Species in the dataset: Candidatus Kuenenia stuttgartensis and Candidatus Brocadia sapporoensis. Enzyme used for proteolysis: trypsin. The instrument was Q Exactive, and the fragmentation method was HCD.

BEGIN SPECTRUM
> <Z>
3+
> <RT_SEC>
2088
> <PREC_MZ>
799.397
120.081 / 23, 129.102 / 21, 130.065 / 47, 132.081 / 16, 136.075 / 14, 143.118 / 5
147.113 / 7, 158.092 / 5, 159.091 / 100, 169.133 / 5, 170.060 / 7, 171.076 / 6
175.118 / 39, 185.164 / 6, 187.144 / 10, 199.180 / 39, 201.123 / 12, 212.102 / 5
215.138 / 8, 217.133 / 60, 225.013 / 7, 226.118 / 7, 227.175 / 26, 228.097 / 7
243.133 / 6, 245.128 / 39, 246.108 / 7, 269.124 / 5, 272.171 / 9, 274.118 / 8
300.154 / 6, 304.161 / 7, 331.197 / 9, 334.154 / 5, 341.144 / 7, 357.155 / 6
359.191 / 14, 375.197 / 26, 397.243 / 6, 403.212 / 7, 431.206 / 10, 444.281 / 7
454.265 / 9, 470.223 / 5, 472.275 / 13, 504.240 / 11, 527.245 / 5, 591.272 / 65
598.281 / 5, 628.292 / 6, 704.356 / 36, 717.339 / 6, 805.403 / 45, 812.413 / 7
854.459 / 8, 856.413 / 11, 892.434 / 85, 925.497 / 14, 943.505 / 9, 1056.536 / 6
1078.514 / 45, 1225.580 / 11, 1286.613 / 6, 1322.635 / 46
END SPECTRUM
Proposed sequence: IITSGIEGTAMPFWSTISEAER, 0.99
Mods: none
Molecular formula: C106H166N26O35S
Calculated mass: 2395.1730 Da
Explained intensity: 78%
Neutral mass: 2395.169 Da
Assigned peaks: y1 at 175.12, y2 at 304.16, y3 at 375.20, y4 at 504.24, y5 at 591.27, y6 at 704.36, y7 at 805.40, y8 at 892.43, y9 at 1078.51, y10 at 1225.58, y11 at 1322.64, b2 at 227.18, b5 at 472.28, b10 at 943.51, y1-17 at 158.09, b4-18 at 397.24, b5-18 at 454.27, b9-18 at 854.46, b10-18 at 925.50, b11-18 at 1056.54, a2 at 199.18, a5 at 444.28, IT-28 internal at 187.14, IS internal at 201.12, IT internal at 215.14, PF-28 internal at 217.13, TSG-18 internal at 228.10, IE internal at 243.13, PF internal at 245.13, TSG internal at 246.11, WS internal at 274.12, GIE internal at 300.15, FW internal at 334.15, ITSG internal at 359.19, PFW internal at 431.21, Imm-F at 120.08, Imm-W at 159.09